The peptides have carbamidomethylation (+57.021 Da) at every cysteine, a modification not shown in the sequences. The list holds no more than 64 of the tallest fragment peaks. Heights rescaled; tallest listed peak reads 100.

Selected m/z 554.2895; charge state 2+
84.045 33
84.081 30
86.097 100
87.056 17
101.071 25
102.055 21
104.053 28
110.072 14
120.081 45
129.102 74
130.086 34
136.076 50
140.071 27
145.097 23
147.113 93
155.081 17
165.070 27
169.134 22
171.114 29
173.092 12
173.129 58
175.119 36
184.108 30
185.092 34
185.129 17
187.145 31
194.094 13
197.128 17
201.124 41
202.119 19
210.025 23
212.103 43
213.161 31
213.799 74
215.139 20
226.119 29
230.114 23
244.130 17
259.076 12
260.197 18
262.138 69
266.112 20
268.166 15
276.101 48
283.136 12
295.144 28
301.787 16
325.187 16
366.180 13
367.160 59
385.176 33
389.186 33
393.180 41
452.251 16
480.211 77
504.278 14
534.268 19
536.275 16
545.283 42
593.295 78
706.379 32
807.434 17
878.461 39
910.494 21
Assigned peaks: {"immonium Q-NH3": 84.045, "immonium K-NH3": 84.081, "immonium L/I": 86.097, "a1": 101.071, "immonium M": 104.053, "y1-H2O": 129.102, "y1-NH3": 130.086, "y1": 147.113, "a2": 202.119, "b2-H2O": 212.103, "b2": 230.114, "y2-H2O": 244.130, "y2": 262.138, "b3-H2O": 283.136, "b4-NH3": 385.176, "y3": 393.180, "y4": 480.211, "precursor-H2O++": 545.283, "y5": 593.295, "y6": 706.379, "y7": 807.434, "y8": 878.461}
Top hit: QTATILSMDK (confidence 99%)
Share of listed intensity explained: 46%
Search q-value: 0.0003
Order taken from the database: Q1-T2

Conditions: Species in the dataset: Bos taurus and Mus musculus. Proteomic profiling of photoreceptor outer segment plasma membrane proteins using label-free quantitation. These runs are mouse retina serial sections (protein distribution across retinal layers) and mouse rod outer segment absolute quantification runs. Recorded for this sample: material: retina serial section; section number: 4. Protein cleavage by trypsin. Acquired on Q Exactive HF with HCD.